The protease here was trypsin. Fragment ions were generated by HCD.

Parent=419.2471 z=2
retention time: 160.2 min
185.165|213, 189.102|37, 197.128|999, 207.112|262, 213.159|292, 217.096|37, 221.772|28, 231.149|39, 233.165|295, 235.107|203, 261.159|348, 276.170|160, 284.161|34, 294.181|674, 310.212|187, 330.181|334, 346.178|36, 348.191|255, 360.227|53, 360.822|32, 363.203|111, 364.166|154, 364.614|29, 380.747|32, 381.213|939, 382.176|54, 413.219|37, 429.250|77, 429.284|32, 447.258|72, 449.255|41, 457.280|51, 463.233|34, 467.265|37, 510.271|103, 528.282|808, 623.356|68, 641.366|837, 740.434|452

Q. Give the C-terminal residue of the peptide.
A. Residue: lysine (K).

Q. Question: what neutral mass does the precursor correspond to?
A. A neutral mass of 836.480 Da follows from (m/z − 1.00728) × 2.

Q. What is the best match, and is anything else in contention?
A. PVIFSFK (99%)

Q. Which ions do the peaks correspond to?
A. 185.165 int(VI-CO), 197.128 b2, 207.112 int(FS-CO), 213.159 int(VI), 217.096 int(FS-H2O), 233.165 int(IF-CO), 235.107 int(FS), 261.159 int(IF), 276.170 y2-H2O, 294.181 y2, 310.212 b3, 330.181 int(IFS-H2O), 348.191 int(IFS), 360.227 int(VIF), 363.203 y3-H2O, 364.166 int(FSF-H2O), 381.213 y3, 382.176 int(FSF), 429.284 a4, 447.258 int(VIFS), 457.280 b4, 510.271 y4-H2O, 528.282 y4, 623.356 y5-H2O, 641.366 y5, 740.434 y6

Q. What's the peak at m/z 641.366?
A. The annotation at m/z 641.366 is y5, which stands for the last 5 residues (IFSFK), charge 1+.